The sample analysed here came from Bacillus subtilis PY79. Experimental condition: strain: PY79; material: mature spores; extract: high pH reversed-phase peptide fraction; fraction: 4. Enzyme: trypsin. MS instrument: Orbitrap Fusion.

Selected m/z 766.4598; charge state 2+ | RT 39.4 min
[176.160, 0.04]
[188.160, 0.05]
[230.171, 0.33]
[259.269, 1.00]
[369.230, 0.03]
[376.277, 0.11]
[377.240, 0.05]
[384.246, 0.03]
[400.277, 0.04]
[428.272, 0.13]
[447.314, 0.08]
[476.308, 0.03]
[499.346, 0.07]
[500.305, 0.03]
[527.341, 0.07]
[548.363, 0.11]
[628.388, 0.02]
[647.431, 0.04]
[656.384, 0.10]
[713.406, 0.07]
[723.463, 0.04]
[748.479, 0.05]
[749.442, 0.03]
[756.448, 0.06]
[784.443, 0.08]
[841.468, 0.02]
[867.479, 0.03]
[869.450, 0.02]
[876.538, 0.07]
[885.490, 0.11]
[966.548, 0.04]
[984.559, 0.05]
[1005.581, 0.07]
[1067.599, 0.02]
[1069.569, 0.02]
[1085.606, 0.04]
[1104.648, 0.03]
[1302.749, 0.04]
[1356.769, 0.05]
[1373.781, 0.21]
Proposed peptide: (+229.16)-PTVEGATVTAK(+229.16) [0.99]
Modifications: a TMT 6/10/11-plex tag on the N-terminus and a TMT 6/10/11-plex tag on K11; Elemental formula: C62[13C]8H120N14[15N]2O21; Calculated mass: 1530.9023 Da; Share of listed intensity explained: 52%; Protein match: Large ribosomal subunit protein bL21 (rplU, P26908); Specificity: one end was not made by the enzyme
Annotation: y1+ 376.277, y2+ 447.314, y3+ 548.363, y4+ 647.431, y5+ 748.479, y7+ 876.538, y8+ 1005.581, y9+ 1104.648, b2+ 428.272, b3+ 527.341, b4+ 656.384, b5+ 713.406, b6+ 784.443, b7+ 885.490, b8+ 984.559, b9+ 1085.606, b7-H2O+ 867.479, b8-H2O+ 966.548, b9-H2O+ 1067.599, a2+ 400.277, a3+ 499.346, a4+ 628.388, a6+ 756.448, intact tag 230.171